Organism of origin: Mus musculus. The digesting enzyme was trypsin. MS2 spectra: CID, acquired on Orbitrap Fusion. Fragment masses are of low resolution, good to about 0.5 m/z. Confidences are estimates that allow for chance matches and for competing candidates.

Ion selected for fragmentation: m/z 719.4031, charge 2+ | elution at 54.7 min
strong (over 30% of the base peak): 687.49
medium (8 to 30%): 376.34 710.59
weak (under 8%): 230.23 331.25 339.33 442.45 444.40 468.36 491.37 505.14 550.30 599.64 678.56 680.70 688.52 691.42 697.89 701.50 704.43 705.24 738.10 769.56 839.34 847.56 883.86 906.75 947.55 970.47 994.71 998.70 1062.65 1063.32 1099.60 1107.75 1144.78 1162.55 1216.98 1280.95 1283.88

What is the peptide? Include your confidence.
[TMT6plex]-TLM[Oxidation]LNEDK[TMT6plex]
Probability: 0.99
Next best: none in contention

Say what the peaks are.
687.49 (b4-NH3); 376.34 (y1); 710.59 (parent-H2O++); 1062.65 (b7); 331.25 (b1); 847.56 (y5); 444.40 (b2); 688.52 (b4-NH3 isotope); 491.37 (y2); 947.55 (b6)

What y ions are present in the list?
y1, y2 and y5.